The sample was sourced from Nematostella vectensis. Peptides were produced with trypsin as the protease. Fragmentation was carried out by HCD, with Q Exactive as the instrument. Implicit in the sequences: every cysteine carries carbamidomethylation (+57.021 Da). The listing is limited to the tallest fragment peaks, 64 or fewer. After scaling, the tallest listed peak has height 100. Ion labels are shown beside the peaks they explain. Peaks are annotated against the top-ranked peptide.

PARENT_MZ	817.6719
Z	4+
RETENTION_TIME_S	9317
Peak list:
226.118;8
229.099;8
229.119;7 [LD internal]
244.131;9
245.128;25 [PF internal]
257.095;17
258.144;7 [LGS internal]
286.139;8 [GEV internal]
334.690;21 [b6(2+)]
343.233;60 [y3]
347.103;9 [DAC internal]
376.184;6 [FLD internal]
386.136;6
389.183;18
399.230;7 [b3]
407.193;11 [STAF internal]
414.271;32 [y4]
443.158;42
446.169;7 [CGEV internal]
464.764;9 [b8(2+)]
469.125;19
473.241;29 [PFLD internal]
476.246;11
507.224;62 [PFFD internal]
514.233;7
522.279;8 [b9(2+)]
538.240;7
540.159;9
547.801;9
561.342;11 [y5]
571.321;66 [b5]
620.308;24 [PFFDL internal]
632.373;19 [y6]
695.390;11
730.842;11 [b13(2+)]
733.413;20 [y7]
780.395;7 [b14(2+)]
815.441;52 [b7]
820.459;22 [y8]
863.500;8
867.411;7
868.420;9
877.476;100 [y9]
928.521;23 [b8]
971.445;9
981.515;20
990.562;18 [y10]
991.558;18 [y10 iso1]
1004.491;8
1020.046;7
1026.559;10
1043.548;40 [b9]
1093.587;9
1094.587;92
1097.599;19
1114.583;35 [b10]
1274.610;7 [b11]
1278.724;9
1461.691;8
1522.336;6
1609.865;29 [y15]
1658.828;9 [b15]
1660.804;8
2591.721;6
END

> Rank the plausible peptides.
RIETAPFLDACGEVVPFFDLLGSTAFAPVK - almost certain, 99%